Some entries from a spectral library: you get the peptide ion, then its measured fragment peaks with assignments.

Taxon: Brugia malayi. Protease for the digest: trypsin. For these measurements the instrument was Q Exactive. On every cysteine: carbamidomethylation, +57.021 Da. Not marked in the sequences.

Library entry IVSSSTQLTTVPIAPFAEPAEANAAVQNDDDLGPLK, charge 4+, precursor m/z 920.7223
101.07	183	Imm-Q
120.08	267	Imm-F
129.10	221	y1-H2O
141.10	183	int AP-CO
147.11	322	y1
155.08	226	int GP
169.10	446	int AP
183.15	999	int PI-CO
185.16	913	a2
186.09	209	int AN
201.09	184	int AE
211.14	805	int PI
213.16	520	b2
217.13	641	int PF-CO
245.13	480	int PF
257.12	191	int ANA
268.16	182	int LGP
282.18	845	b3-H2O
298.14	353	int AEP
300.19	229	b3
316.16	584	int APF
357.25	412	y3
369.17	214	int AEPA
414.27	766	y4
445.21	590	int PFAE
483.22	221	int PAEAN
491.76	252	?
499.73	314	?
500.77	182	?
527.35	410	y5
535.25	310	?
550.30	190	?
550.80	278	?
554.26	196	int PAEANA
597.34	160	int PIAPFA
640.31	269	?
642.38	152	y6
703.36	229	b7
726.38	308	?
742.34	268	?
757.41	160	y7
816.44	273	b8
869.43	216	?
872.43	283	y8
887.44	182	?
982.51	233	?
986.47	559	y9
1000.52	275	b10-H2O
1069.49	164	?
1070.49	181	?
1081.58	194	?
1097.51	279	y10-NH3
1099.60	531	b11-H2O
1114.53	732	y10
1117.60	283	b11
1118.61	337	b11 13C
1133.53	207	?
1141.54	760	y22++
1213.61	592	y11
1214.59	313	?
1282.13	432	y25++
1284.64	447	y12
1285.63	286	?
1837.87	214	y18
Assignment confidence: confident

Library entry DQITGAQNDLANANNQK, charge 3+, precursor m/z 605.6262
101.07	257	Imm-Q
115.05	62	?
129.07	155	int GA
129.10	93	y1-H2O
130.09	69	y1-NH3
133.04	58	?
133.06	621	?
136.08	66	?
141.07	53	int TG-H2O
147.11	128	y1
157.13	54	?
159.08	115	int TG
161.09	55	?
169.06	68	?
171.08	86	?
181.06	81	?
184.07	102	?
185.09	57	?
186.09	128	int AN
187.14	66	int IT-CO
189.09	80	?
199.07	58	?
201.12	97	int DL-CO
209.06	64	?
215.14	77	int IT
216.10	61	a2
226.08	214	b2-H2O
227.07	195	b2-NH3
229.09	54	int NN
229.12	63	int DL
230.08	81	int ND
243.11	96	int QN
244.09	999	b2
246.13	64	?
254.15	84	?
257.16	55	y2-H2O
258.15	112	y2-NH3
283.10	57	?
357.18	130	b3
358.14	115	int QND
372.19	106	y3-NH3
389.21	128	y3
429.17	63	int AQND
455.19	58	?
458.22	99	b4
469.21	78	?
480.21	69	?
486.20	60	?
503.26	123	y4
570.21	55	?
574.29	223	y5
586.28	127	b6
587.24	80	?
671.31	65	y6-NH3
688.34	381	y6
742.35	113	y7-NH3
759.37	391	y7
786.90	58	?
872.45	87	y8
909.41	92	?
943.41	93	b9
987.48	75	y9
1013.62	54	?
1541.28	63	?
Assignment confidence: confident

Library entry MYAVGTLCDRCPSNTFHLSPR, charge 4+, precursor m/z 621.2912
102.06	83	?
104.05	367	Imm-M
110.07	548	Imm-H
120.08	154	Imm-F
121.06	47	?
129.10	68	?
131.08	119	int GT-CO
136.08	691	Imm-Y
143.12	360	int AV-CO
146.06	67	?
147.11	49	?
148.08	60	?
159.08	221	int GT
171.11	112	int AV
173.13	53	?
175.12	159	y1
187.14	219	int TL-CO
207.11	148	int YA-CO
215.14	65	int TL
222.09	330	?
235.11	103	int YA
235.12	58	?
251.15	67	int HL
255.14	102	y2-NH3
258.14	62	int VGT
267.12	999	a2
272.17	84	y2
295.11	316	b2
305.18	96	y5++
359.20	102	y3
366.15	230	b3
377.20	66	?
404.22	191	?
472.29	156	y4
475.26	79	?
490.28	46	?
562.29	184	?
609.34	166	y5
609.79	46	?
617.30	72	?
654.30	54	y16+++
667.31	60	?
673.31	392	y17+++
690.40	65	?
706.34	224	y18+++
706.67	328	y18+++ 13C
730.01	423	y19+++
736.36	66	b7
736.86	66	?
756.41	89	y6
776.04	64	?
784.37	92	y20+++
806.90	141	?
819.44	70	?
823.90	70	?
873.89	127	y14++
888.44	133	?
928.41	57	?
929.41	57	?
930.43	90	y15++
964.51	45	?
981.46	55	?
1009.47	320	y17++
1058.99	49	y18++
Assignment confidence: confident

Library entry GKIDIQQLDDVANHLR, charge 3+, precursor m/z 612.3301
101.07	123	Imm-Q
101.41	60	?
103.78	60	?
104.53	64	?
110.07	273	Imm-H
120.08	152	?
128.65	70	?
129.10	999	?
131.12	70	?
139.99	72	?
147.11	62	?
149.95	60	?
150.77	55	?
152.48	61	?
153.44	72	?
171.72	66	?
173.19	78	?
175.12	266	y1
186.12	433	b2
197.13	79	?
201.12	272	?
209.10	76	?
212.77	80	?
231.02	70	?
231.45	74	?
240.10	89	?
242.15	81	?
252.11	75	?
254.27	68	?
281.20	95	b3-H2O
287.01	82	?
323.14	72	int ANH
357.18	68	int DIQ
362.20	66	?
389.77	77	?
414.23	157	b4
498.83	80	?
506.73	76	?
539.30	123	y4
557.65	73	?
596.32	76	?
606.98	114	?
610.34	211	y5
634.01	72	?
646.32	89	y11-NH3++
709.41	217	y6
715.02	80	?
768.89	95	y13++
780.32	77	?
783.43	91	b7
825.43	230	y14++
939.46	276	y8
1052.54	144	y9
1120.92	72	?
1190.56	83	?
1471.72	94	?
1751.53	89	?
Assignment confidence: confident

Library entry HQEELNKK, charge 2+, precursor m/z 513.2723
101.93	42	?
102.05	44	Imm-E
110.07	999	Imm-H
121.43	39	?
128.08	46	?
129.10	470	y1-H2O
130.09	129	y1-NH3
138.07	41	?
147.11	165	y1
155.09	206	?
155.90	38	?
160.03	38	?
172.38	37	?
175.12	41	?
184.11	44	?
209.09	69	?
216.63	42	?
222.37	34	?
226.12	203	?
241.08	98	?
243.14	69	int NK
249.10	83	b2-NH3
266.12	209	b2
275.21	42	y2
369.14	63	int QEE-H2O
377.15	87	b3-H2O
387.15	48	int QEE
389.25	47	y3
483.95	40	?
495.75	55	?
504.76	57	precursor-NH3++
524.21	47	b4
558.86	44	?
637.29	56	b5
760.42	61	y6
871.44	60	y7-NH3
888.47	92	y7
986.31	42	?
1055.66	44	?
Assignment confidence: confident

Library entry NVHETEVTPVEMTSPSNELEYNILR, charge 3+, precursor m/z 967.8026
102.05	146	Imm-E
104.05	196	Imm-M
110.07	519	Imm-H
116.07	76	?
120.08	126	?
136.08	245	Imm-Y
157.10	106	int SP-CO
158.09	81	y1-NH3
167.08	92	int SP-H2O
169.13	340	int PV-CO
171.08	180	?
175.12	325	y1
185.09	159	int SP
197.13	282	int PV
229.12	95	int EV
243.08	79	?
249.10	68	int HE-H2O
250.12	69	int YN-CO
267.11	247	int HE
278.11	171	int YN
288.20	191	y2
298.18	80	int VTP
299.13	77	int PSN
326.12	111	?
326.17	420	int PVE
333.17	196	b3-H2O
351.18	285	b3
368.16	68	int HET
401.29	94	y3
428.18	151	int PSNE
457.21	89	int PVEM
480.22	234	b4
515.33	165	y4
540.25	87	?
553.77	80	b10++
581.27	150	b5
618.30	324	b11++
674.35	413	y11++
678.39	308	y5
683.82	84	b12++
692.29	109	b6-H2O
710.31	218	b6
717.86	171	y12++
725.33	162	b13-H2O++
734.34	118	b13++
768.85	230	b14-H2O++
769.35	237	b14-H2O++ 13C
807.43	224	y6
809.37	306	b7
891.43	114	?
892.41	343	b8-H2O
910.42	562	b8
920.52	262	y7
962.13	156	precursor-NH3+++
1049.56	103	y8
1106.55	151	b10
1235.59	172	b11
1250.64	154	y10
1347.69	999	y11
1434.72	365	y12
1467.67	87	b13
1535.77	210	y13
1536.73	106	?
1554.71	111	b14
Assignment confidence: confident